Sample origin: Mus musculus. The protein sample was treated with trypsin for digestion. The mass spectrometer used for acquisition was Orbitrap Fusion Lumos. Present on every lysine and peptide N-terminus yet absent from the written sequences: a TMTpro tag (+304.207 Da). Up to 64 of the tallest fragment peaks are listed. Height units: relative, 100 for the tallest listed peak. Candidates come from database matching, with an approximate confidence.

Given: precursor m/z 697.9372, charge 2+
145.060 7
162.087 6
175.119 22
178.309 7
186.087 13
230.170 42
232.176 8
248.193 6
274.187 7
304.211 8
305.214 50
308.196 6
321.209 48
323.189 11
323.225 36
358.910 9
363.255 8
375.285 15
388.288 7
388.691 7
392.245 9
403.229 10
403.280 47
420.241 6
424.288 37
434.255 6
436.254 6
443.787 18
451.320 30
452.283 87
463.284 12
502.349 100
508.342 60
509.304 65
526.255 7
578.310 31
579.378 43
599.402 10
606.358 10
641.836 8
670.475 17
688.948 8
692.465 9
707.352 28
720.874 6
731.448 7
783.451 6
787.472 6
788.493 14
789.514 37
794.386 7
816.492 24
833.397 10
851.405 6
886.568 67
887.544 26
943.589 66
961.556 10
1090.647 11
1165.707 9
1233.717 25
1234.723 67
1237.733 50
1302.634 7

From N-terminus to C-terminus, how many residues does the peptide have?
Residue count: 8.

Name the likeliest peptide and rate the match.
{"FGPPLAGK": "near certain, 99%"}

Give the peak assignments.
305.214 (intact tag), 308.196 (internal PPL), 424.288 (a_1), 436.254 (internal PPLAG), 443.787 (y_6²⁺), 451.320 (y_1), 452.283 (b_1), 508.342 (y_2), 509.304 (b_2), 579.378 (y_3), 606.358 (b_3), 692.465 (y_4), 788.493 (a_5), 789.514 (y_5), 816.492 (b_5), 886.568 (y_6), 943.589 (y_7)

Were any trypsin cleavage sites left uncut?
None.

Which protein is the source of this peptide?
Monocarboxylate transporter 2 (Slc16a7, O70451), residues 387 to 394.

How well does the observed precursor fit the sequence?
Referenced to the computed m/z of 697.9362, the error is +1.4 ppm.

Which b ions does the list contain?
b1, b2, b3 and b5.